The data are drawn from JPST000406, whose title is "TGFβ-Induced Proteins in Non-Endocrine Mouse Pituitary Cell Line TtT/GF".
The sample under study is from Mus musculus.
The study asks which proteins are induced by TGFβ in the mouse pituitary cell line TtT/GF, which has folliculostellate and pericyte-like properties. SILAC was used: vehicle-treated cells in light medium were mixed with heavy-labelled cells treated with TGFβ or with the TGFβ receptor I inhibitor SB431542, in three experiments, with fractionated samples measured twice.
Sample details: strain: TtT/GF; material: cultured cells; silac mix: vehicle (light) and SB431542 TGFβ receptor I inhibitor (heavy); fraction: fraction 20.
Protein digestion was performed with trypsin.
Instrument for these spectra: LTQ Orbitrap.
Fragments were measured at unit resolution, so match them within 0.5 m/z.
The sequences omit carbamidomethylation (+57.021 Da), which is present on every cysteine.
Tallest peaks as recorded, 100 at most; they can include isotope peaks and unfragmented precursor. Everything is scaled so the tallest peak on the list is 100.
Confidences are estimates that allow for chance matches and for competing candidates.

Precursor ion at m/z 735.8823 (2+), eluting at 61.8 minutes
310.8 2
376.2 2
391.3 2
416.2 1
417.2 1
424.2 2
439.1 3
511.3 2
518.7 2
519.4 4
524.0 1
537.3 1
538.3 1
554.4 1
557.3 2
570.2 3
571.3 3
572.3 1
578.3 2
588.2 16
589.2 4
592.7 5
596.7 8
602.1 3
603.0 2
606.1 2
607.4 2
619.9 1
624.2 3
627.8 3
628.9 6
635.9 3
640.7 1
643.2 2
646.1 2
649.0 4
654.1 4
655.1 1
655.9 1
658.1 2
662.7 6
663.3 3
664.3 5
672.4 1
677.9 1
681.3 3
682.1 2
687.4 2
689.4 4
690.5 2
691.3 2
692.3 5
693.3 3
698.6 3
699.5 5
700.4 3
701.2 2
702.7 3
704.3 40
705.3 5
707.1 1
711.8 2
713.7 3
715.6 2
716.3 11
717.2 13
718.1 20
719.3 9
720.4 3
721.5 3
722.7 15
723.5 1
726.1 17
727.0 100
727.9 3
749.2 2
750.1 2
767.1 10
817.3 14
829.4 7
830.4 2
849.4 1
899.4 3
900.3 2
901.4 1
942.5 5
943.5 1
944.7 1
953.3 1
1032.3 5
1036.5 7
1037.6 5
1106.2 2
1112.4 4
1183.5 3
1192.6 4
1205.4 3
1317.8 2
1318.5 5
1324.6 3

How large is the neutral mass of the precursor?
Mass (neutral) 1469.750 Da, computed as (m/z − 1.00728) × 2.

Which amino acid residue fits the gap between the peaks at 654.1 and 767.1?
The difference is 113.0, which corresponds to leucine or isoleucine (L/I), residue mass 113.1.

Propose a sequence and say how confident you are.
1. FMCSQLPNQVLK[Label:13C(6)] (very high)

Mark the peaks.
b3 at 439.1 | y10-H2O++ or y10-NH3++ at 588.2 | y10++ at 596.7 | y5 at 607.4 | b5 at 654.1 | b5 isotope at 655.1 | y6 at 704.3 | y6 isotope at 705.3 | precursor-H2O++ at 727.0 | b6-H2O at 749.2 | b6 at 767.1 | y7 at 817.3 | b9 at 1106.2 | y10 at 1192.6 | b10 at 1205.4 | b11 at 1318.5

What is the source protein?
EH domain-containing protein 4 (Ehd4, Q9EQP2), residues 139 to 150.

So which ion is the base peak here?
m/z 727.0 is due to precursor-H2O++, that is, the whole peptide after loss of water.

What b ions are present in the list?
b3, b5, b6, b9, b10 and b11.

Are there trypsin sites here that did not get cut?
None.